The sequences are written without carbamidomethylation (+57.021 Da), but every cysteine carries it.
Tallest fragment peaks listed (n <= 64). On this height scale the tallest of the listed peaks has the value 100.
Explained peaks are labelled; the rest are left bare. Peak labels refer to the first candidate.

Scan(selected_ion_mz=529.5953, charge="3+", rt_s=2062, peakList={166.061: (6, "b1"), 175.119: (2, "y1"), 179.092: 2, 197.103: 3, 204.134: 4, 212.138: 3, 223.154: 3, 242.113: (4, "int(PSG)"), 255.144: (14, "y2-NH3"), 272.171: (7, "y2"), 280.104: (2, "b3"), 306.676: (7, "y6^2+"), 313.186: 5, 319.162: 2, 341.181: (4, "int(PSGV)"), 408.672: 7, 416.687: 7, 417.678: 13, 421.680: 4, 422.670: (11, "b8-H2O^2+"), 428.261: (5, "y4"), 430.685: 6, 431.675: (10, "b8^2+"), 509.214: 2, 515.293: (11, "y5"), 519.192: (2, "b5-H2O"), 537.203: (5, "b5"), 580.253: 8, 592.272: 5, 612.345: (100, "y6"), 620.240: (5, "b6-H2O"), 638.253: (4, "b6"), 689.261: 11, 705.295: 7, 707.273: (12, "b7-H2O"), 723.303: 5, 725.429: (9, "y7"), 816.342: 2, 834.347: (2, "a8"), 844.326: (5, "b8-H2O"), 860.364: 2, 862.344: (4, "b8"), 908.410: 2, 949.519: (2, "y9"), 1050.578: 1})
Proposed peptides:
* (fo)-HGGEQTSHIPSGVPR, 0.90
Chemical formula: C66H103N23O23
Calculated mass: 1585.7597 Da
Precursor mass error: +2.7 ppm
Bond coverage: 10 of 14
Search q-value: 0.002
Precursor neutral mass: 1585.764 Da

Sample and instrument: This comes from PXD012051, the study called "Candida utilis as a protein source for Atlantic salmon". The sample under study is from Salmo salar. Atlantic salmon were fed a fishmeal control diet or diets with soybean meal and/or Candida utilis yeast to study distal intestine responses and plasma proteome changes. Plasma from four fish per diet (fishmeal, soybean meal, soybean meal plus 200 g/kg C. utilis, fishmeal plus 200 g/kg C. utilis) was sampled after 30 days of feeding and analysed by label-free proteomics. Cleaved with trypsin. The instrument was Q Exactive.